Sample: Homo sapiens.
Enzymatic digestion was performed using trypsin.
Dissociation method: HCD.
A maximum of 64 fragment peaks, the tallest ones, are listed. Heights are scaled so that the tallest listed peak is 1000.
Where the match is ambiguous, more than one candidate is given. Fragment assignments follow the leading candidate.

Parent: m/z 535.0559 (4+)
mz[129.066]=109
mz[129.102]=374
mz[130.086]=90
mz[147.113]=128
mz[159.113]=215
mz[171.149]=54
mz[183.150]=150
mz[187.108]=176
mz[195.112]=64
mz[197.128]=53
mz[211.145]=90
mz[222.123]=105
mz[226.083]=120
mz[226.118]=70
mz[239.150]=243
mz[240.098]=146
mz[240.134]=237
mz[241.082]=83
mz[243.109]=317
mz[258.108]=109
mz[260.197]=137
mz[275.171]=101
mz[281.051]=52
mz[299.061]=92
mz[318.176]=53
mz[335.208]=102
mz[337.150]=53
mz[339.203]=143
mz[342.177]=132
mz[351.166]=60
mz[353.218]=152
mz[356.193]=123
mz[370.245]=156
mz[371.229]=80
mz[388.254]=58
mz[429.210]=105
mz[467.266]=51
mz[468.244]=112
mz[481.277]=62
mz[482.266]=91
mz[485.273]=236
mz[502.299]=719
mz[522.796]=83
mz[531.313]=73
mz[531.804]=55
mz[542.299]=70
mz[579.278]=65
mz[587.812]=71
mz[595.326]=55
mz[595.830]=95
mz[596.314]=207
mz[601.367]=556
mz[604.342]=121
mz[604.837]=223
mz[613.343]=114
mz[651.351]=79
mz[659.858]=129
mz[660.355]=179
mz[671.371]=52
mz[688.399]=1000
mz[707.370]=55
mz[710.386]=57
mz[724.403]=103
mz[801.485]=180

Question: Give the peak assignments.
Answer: 129.102 = y1-18, 130.086 = y1-17, 147.113 = y1, 159.113 = int SV-28, 183.150 = int PL-28, 187.108 = int SV, 211.145 = int PL, 239.150 = b2-18, 240.098 = int QE-18, 240.134 = b2-17, 243.109 = int NQ, 258.108 = int QE, 260.197 = y2, 339.203 = int PLQ, 342.177 = int VNQ, 353.218 = b3-17, 356.193 = int NQI, 370.245 = b3, 371.229 = y3-17, 388.254 = y3, 429.210 = int SVNQ, 468.244 = int PLQE, 481.277 = b4-18, 482.266 = b4-17, 485.273 = y4-17, 502.299 = y4, 531.313 = b9-18(2+), 531.804 = b9-17(2+), 595.830 = b10-18(2+), 601.367 = y5, 604.837 = b10(2+), 659.858 = b11-18(2+), 660.355 = b11-17(2+), 671.371 = y6-17, 688.399 = y6, 724.403 = b6-17, 801.485 = y7

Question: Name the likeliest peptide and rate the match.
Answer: QKIENKPLQEQLSVNQIK
Conf.: 0.99
Other candidates: n/a

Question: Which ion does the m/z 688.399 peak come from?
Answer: The ion at m/z 688.399 is y6, corresponding to the last 6 residues (SVNQIK), charge 1+.

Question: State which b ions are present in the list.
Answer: b3 and b10.

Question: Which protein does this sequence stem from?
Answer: Zinc finger E-box-binding homeobox 1 (ZEB1, P37275), residues 330 to 347.

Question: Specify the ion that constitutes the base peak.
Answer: mz=688.399; ion=y6; description=the last 6 residues (SVNQIK), charge 1+